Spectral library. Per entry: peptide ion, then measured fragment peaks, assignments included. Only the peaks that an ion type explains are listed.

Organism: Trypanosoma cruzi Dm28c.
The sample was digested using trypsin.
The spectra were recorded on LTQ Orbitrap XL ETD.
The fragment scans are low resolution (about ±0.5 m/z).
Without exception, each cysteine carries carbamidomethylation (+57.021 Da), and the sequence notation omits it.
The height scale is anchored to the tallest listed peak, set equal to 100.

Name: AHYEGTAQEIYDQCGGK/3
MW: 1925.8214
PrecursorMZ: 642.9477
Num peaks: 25
244.06 13 y3-NH3
414.30 16 y7²⁺
429.54 7 b8²⁺
470.70 8 y8²⁺
485.30 12 b9-H2O²⁺
494.26 30 b9²⁺
549.23 11 y5
550.78 29 b10²⁺
590.38 9 y10-H2O²⁺
599.43 10 y10²⁺
664.23 46 y6
665.24 10 y6 M+1
689.81 8 b12²⁺
730.21 15 b7
731.31 7 b7 M+1
753.94 10 b13²⁺
827.27 100 y7
828.26 30 y7 M+1
833.78 8 b14²⁺
858.25 11 b8
940.29 14 y8
941.39 6 y8 M+1
987.36 36 b9
988.36 15 b9 M+1
1100.39 7 b10
Estimated probability: 0.99